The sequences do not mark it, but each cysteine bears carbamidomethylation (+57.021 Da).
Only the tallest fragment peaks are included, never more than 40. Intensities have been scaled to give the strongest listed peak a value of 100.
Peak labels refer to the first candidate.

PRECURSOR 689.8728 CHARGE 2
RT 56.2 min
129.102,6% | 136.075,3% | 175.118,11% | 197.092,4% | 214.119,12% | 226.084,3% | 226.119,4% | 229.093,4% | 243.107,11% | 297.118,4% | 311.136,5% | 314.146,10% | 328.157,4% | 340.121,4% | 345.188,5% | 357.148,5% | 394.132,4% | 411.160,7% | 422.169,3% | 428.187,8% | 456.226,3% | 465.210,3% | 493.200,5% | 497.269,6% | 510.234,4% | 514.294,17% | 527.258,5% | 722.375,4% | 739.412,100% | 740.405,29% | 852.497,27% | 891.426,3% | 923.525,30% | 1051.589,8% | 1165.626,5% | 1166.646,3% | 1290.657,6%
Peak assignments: 527.26 y5, 1165.63 y11, 739.41 b7, 852.50 b8, 129.10 y1-H2O, 510.23 y5-NH3, 722.38 b7-NH3
Leading candidate: RGESLPVLHGGEK 0.40; else AAGGAGAAALVAEPPR 0.25

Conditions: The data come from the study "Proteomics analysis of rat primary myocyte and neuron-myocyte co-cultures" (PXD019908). Taxonomy: Rattus norvegicus. Digestion of the proteins employed trypsin. Instrument used: Q Exactive.